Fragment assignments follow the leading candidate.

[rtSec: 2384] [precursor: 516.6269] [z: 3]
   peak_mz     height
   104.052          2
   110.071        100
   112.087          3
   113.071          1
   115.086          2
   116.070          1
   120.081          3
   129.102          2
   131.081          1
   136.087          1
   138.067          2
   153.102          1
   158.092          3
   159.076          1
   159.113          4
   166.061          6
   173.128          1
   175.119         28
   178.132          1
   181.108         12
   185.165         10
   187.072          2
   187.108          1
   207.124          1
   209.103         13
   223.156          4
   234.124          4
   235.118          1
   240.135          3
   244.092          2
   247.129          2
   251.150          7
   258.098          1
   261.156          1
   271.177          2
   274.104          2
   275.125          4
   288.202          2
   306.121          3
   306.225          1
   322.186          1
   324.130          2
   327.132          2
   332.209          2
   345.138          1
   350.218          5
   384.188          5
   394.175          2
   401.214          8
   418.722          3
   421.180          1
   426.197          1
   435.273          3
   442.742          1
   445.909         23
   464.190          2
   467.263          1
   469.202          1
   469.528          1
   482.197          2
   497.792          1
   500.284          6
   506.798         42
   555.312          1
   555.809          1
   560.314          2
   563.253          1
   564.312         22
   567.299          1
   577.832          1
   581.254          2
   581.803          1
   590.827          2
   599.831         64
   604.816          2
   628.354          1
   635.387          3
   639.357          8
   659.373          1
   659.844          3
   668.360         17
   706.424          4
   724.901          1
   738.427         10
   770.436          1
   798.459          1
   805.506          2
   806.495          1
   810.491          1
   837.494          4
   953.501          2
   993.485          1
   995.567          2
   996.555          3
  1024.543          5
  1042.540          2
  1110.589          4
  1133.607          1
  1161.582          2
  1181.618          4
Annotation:
y1	175.12
y3	401.21
y4	500.28
y9^2	506.80
y10^2	564.31
y11^2	599.83
y12^2	668.36
y12^3	445.91
y13^2	724.90
b3	350.22
y1-17	158.09
y3-17	384.19
y5-17	639.36
y6-17	738.43
y7-17	837.49
y9-17	995.57
y9-18^2	497.79
y10-17	1110.59
y10-18^2	555.31
y11-17	1181.62
y11-18^2	590.83
y12-17^2	659.84
b3-18	332.21
a2	185.17
internal-GT-28	131.08
internal-GT	159.08
internal-HA-28	181.11
internal-AD	187.07
internal-HA	209.10
internal-LH-28	223.16
internal-ADG	244.09
internal-LH	251.15
internal-DGT	274.10
internal-LHA	322.19
internal-HAD	324.13
internal-ADGT	345.14
imm(H)	110.07
imm(R-17)	112.09
y10-18^2 M+1	555.81
Assignment: VLHADGTVVRVPER 99%
Modified residues: none; Explained intensity: 78%; Bond coverage: 8 of 13; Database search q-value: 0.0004; Neutral mass: 1546.859 Da

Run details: Species of origin: Haloferax volcanii. Digested with trypsin. Fragmentation: HCD; instrument: LTQ Orbitrap Velos.